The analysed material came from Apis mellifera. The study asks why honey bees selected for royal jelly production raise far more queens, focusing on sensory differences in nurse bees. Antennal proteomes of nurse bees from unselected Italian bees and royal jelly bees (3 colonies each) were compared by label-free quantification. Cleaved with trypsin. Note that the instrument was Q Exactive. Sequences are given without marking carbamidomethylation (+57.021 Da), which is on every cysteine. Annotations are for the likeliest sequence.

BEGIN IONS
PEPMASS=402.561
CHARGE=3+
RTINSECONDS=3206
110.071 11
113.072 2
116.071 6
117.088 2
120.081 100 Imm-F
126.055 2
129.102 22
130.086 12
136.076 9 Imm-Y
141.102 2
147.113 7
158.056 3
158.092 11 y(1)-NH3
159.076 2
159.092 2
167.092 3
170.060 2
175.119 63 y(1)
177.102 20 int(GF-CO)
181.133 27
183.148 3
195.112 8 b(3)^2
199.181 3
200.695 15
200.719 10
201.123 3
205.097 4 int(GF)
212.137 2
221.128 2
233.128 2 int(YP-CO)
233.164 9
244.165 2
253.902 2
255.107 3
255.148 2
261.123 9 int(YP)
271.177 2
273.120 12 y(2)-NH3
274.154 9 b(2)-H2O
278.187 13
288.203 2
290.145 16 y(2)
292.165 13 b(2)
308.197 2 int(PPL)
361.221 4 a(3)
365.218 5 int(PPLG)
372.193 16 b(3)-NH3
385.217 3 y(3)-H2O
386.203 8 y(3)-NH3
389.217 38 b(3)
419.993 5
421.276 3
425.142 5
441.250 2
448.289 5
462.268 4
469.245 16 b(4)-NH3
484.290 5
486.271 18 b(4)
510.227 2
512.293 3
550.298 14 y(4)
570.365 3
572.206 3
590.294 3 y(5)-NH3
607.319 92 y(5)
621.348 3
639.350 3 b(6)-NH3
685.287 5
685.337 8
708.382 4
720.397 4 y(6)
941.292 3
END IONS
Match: KYPPLGFLDR
ID confidence: firm
Molecular formula: C58H88N14O14; Calculated monoisotopic mass: 1204.6604 Da; Intensity explained: 68%; Backbone bonds with an ion: 7 of 9; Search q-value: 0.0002; Observed mass: 1204.661 Da